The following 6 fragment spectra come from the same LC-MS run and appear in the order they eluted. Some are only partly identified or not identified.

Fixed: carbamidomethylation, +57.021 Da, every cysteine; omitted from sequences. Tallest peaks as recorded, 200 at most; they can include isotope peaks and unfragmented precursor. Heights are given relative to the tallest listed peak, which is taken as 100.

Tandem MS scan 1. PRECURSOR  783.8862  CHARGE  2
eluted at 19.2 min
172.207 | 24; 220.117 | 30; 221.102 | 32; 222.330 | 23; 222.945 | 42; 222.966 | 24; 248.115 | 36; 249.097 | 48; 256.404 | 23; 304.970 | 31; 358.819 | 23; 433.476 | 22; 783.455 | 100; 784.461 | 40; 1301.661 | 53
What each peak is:
b2-H2O 248.12
b2-NH3 249.10
y12 1301.66
Interpretation: QHPFTGSTSNHVVR
Conf.: 0.60

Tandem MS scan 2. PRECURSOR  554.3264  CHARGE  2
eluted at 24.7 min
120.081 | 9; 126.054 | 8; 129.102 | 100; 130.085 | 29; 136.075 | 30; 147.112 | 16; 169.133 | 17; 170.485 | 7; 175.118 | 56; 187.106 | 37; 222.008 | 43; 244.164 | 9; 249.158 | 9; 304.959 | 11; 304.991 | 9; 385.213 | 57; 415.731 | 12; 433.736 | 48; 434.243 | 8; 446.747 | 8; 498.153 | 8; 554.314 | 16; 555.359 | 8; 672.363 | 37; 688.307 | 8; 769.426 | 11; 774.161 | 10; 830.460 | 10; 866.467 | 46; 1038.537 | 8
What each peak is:
y1 175.12
y7++ 385.21
y8++ 433.74
y6 672.36
y7 769.43
y8 866.47
Interpretation: KIPPPIGTER
Conf.: 0.90
Modifications: none | Calculated monoisotopic mass: 1106.6448 Da

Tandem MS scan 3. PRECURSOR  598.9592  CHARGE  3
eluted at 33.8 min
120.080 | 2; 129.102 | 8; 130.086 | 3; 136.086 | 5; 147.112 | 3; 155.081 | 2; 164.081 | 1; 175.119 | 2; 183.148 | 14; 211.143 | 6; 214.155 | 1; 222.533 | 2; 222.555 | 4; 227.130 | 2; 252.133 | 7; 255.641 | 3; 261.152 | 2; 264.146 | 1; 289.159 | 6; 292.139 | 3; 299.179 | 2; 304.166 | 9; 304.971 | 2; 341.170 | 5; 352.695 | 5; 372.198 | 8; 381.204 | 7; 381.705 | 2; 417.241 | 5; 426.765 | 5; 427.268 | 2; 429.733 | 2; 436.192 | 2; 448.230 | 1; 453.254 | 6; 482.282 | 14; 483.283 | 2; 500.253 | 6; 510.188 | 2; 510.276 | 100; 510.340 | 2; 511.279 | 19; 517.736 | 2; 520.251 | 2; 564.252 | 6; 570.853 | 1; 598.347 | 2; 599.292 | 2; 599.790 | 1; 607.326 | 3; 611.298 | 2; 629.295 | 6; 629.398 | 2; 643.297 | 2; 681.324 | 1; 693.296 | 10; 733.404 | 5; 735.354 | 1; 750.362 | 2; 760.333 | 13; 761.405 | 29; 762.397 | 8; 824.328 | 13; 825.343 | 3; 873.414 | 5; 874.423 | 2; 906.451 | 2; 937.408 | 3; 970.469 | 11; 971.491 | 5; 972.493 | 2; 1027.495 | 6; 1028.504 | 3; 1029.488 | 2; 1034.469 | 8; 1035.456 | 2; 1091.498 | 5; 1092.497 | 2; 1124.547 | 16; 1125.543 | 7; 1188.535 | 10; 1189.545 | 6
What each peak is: none
Interpretation: no reliable match

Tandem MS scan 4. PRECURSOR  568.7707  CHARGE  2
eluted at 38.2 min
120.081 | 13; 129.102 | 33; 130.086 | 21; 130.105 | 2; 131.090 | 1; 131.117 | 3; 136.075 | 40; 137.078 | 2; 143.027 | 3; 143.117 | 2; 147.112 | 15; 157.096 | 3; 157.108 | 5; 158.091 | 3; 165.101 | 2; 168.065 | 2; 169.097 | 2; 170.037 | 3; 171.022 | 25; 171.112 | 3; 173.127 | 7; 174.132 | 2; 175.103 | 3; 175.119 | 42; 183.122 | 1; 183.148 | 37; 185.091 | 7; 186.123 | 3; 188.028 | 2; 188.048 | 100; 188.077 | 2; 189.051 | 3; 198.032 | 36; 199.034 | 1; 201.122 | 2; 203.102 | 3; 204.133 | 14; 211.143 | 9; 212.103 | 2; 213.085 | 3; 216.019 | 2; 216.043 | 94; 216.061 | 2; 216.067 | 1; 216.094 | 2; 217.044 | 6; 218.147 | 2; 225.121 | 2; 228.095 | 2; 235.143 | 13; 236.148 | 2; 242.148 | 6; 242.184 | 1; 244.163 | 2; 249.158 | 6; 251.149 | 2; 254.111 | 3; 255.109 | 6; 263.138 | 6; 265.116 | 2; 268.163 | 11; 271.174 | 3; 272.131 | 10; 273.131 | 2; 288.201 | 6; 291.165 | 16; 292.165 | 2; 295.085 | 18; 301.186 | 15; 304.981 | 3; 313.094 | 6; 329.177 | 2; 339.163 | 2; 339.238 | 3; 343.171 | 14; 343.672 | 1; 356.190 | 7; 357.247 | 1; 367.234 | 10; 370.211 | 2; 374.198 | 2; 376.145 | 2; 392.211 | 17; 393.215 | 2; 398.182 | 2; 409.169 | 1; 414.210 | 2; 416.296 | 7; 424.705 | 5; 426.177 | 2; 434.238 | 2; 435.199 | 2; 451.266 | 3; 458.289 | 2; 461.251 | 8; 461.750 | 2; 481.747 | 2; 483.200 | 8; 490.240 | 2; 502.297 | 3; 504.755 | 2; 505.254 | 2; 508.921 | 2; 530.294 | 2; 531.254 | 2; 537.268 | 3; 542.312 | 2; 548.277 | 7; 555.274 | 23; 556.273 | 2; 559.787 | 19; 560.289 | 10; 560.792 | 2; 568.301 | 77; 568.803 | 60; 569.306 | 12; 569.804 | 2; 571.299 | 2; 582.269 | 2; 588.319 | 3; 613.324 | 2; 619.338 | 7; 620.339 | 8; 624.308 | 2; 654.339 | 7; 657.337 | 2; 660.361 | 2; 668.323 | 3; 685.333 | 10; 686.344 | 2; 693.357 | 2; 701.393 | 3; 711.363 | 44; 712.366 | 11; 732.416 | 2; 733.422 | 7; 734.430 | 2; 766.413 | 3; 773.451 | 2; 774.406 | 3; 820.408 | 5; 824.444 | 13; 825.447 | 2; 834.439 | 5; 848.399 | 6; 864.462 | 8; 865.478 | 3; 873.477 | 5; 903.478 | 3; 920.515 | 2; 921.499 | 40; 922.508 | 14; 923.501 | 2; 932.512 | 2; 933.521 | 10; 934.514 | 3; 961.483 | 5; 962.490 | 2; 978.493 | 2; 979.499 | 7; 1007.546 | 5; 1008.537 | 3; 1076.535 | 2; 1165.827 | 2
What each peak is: none
Interpretation: no confident match
Part of the spectrum fits: RDYLHYIR, 2+, precursor 568.30. Ions: y1 175.12, y2 288.20, b3 435.20, y3 451.27, b6 848.40, b7 961.48, y7 979.50

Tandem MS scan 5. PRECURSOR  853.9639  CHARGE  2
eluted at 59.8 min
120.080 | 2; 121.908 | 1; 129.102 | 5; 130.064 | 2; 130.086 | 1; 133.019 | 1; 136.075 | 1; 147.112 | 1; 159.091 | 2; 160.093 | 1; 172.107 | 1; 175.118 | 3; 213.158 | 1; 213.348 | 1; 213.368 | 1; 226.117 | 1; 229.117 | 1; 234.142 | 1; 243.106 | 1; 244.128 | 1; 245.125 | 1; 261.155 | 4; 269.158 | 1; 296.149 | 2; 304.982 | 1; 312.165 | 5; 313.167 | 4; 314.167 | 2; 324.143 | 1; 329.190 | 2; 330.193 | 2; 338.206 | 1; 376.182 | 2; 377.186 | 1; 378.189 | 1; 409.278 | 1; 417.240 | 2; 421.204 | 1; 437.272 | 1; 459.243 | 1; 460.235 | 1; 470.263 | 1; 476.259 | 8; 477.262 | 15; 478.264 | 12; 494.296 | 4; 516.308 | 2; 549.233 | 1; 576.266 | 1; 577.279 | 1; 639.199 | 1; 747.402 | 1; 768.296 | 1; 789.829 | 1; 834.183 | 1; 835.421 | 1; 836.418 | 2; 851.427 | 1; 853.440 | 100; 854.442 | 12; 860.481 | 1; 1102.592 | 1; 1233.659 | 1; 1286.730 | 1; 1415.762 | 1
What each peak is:
y1-H2O 129.10
y1-NH3 130.09
imm Y 136.08
y1 147.11
b3 421.20
y7 747.40
y8 860.48
y10 1102.59
y12 1286.73
y13 1415.76
Interpretation: YKEALEILNTNSLAK
Conf.: 0.80

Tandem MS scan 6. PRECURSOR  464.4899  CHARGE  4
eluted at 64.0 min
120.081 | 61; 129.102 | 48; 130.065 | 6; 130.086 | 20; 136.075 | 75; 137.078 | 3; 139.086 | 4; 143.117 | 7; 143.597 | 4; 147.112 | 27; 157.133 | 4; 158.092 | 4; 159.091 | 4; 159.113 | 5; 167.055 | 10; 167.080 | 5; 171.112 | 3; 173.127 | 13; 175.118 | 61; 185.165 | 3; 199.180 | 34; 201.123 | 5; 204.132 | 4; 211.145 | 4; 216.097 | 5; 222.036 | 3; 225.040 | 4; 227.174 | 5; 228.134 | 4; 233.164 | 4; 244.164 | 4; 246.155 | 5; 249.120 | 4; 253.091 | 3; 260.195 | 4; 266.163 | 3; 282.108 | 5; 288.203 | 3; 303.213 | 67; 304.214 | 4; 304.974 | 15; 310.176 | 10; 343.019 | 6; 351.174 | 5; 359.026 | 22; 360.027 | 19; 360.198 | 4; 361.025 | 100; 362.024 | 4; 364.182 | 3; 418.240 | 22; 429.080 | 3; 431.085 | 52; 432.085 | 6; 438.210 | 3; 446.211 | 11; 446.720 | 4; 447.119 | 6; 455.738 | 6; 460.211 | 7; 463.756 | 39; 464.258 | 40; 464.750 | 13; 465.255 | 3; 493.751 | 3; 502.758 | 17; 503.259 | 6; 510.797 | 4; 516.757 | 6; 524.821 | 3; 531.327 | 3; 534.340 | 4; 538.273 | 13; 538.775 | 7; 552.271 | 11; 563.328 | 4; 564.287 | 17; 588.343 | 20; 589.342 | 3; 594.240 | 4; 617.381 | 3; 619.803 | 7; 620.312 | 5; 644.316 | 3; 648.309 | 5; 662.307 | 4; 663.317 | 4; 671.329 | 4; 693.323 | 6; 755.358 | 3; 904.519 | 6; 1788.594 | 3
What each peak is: none
Interpretation: unidentified

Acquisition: The sample derives from Mus musculus. Conditions of this sample: material: male germ cells; fraction: fraction 4. Digestion was done with trypsin. The mass spectrometer used was Q Exactive HF, with HCD as the fragmentation method.